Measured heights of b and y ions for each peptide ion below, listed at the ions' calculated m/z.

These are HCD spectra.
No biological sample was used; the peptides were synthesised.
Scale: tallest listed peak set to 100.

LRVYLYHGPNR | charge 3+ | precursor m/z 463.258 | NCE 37
443.236: 100 y4
645.408: 45 b5
532.324: 33 b4
808.472: 31 b6
175.119: 28 y1
580.295: 25 y5
386.215: 22 y3
290.651: 20 y5^2
270.192: 10 b2
369.261: 7 b3
743.358: 5 y6
289.162: 2 y2

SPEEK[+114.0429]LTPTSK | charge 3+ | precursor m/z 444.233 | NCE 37
432.245: 100 y4
234.145: 58 y2
335.193: 37 y3
533.293: 28 y5
185.092: 25 b2
147.113: 22 y1
216.626: 19 y4^2
314.135: 15 b3
443.177: 14 b4
646.377: 9 y6
685.315: 6 b5
267.150: 2 y5^2
343.161: 2 b5^2
798.399: 2 b6

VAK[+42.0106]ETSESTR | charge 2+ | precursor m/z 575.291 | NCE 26
490.238: 100 y8^2
809.364: 82 y7
680.321: 57 y6
341.218: 48 b3
525.757: 37 y9^2
979.469: 34 y8
579.273: 23 y5
171.113: 17 b2
470.261: 13 b4
363.199: 9 y3
1050.506: 9 y9
492.241: 8 y4
571.309: 4 b5
276.167: 3 y2
175.119: 2 y1
787.383: 1 b7

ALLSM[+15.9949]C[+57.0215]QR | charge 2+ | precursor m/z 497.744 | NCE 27
697.276: 100 y5
810.360: 76 y6
185.128: 58 b2
405.683: 56 y6^2
610.244: 19 y4
463.208: 13 y3
349.141: 12 y5^2
298.213: 9 b3
462.225: 8 y7^2
175.119: 4 y1
305.625: 4 y4^2
303.178: 3 y2
385.245: 2 b4
820.369: 1 b7

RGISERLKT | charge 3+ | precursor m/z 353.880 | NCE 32
543.289: 100 b5
414.246: 59 b4
517.346: 44 y4
327.214: 42 b3
214.130: 15 b2
259.176: 12 y4^2
646.388: 11 y5
733.420: 8 y6
367.214: 4 y6^2
903.526: 1 y8

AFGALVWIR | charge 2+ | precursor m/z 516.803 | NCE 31
814.493: 100 y7
686.435: 29 y5
573.351: 27 y4
276.134: 24 b3
474.282: 18 y3
219.113: 15 b2
757.472: 11 y6
175.119: 7 y1
347.171: 6 b4
288.203: 4 y2
460.255: 2 b5
961.562: 2 y8

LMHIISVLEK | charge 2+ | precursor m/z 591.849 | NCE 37
382.191: 100 b3
147.113: 60 y1
688.424: 57 y6
469.787: 50 y8^2
801.508: 42 y7
575.340: 31 y5
495.275: 29 b4
276.155: 27 y2
389.239: 25 y3
938.567: 17 y8
794.459: 14 b7
488.308: 10 y4
535.307: 6 y9^2
245.132: 5 b2
608.359: 4 b5
695.391: 4 b6

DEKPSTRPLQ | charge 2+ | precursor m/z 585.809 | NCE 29
798.447: 100 y7
463.775: 22 y8^2
528.296: 11 y9^2
399.727: 6 y7^2
701.394: 5 y6
245.077: 3 b2
373.172: 3 b3
147.076: 2 y1
357.213: 2 y3
512.775: 2 b9^2
926.542: 2 y8
614.362: 1 y5
814.405: 1 b7

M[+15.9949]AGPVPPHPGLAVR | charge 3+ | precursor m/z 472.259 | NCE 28
472.277: 100 y9^2
612.383: 29 y6
219.080: 20 b2
306.695: 13 y6^2
598.849: 12 y12^2
943.547: 12 y9
375.224: 10 y7^2
846.494: 6 y8
276.101: 5 b3
423.751: 4 y8^2
515.330: 4 y5
634.367: 3 y13^2
749.442: 3 y7
175.119: 2 y1
521.811: 2 y10^2
570.338: 2 y11^2
666.328: 2 b7
402.197: 1 b8^2

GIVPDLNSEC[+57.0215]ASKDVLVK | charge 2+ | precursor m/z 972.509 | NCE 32
837.922: 100 y15^2
171.113: 18 b2
887.456: 16 y16^2
147.113: 9 y1
246.181: 9 y2
731.882: 9 y13^2
1019.555: 9 y9
1674.837: 9 y15
270.181: 8 b3
1235.630: 8 y11
1349.673: 8 y12
359.265: 6 y3
458.334: 5 y4
788.488: 4 y7
859.525: 4 y8
1148.598: 4 y10
573.361: 3 y5
675.340: 3 y12^2
789.396: 3 y14^2
701.456: 2 y6
1462.757: 2 y13
595.345: 1 b6

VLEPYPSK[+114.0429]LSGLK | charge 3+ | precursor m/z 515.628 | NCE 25
602.340: 100 y10^2
666.862: 41 y11^2
472.282: 39 y8^2
213.160: 37 b2
943.557: 25 y8
723.404: 18 y12^2
342.202: 10 b3
553.814: 9 y9^2
517.334: 8 y5
404.250: 7 y4
846.504: 5 y7
147.113: 3 y1
317.218: 3 y3
759.472: 3 y6
1203.673: 3 y10
380.240: 2 y6^2
439.255: 2 b4
1106.620: 2 y9
423.756: 1 y7^2

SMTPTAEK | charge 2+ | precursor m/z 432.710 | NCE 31
646.341: 100 y6
545.293: 98 y5
219.080: 54 b2
147.113: 22 y1
448.240: 22 y4
273.150: 21 y5^2
347.193: 21 y3
320.127: 13 b3
276.155: 11 y2
323.674: 6 y6^2
777.381: 4 y7

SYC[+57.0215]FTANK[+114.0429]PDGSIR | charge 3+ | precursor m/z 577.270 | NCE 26
644.336: 100 y6
740.354: 59 y12^2
660.339: 31 y11^2
322.672: 22 y6^2
586.805: 20 y10^2
251.103: 19 b2
432.257: 14 y4
411.133: 12 b3
443.741: 10 y7^2
536.281: 10 y9^2
500.762: 7 y8^2
547.283: 7 y5
886.474: 7 y7
1000.517: 7 y8
1071.554: 7 y9
1172.602: 6 y10
175.119: 3 y1
543.737: 3 b8^2
844.329: 3 b7
1086.467: 2 b8
558.202: 1 b4
659.249: 1 b5
730.286: 1 b6
821.886: 1 y13^2

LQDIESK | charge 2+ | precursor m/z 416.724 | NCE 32
591.298: 100 y5
234.145: 81 y2
719.357: 37 y6
363.187: 30 y3
476.271: 30 y4
147.113: 23 y1
242.150: 20 b2
357.177: 14 b3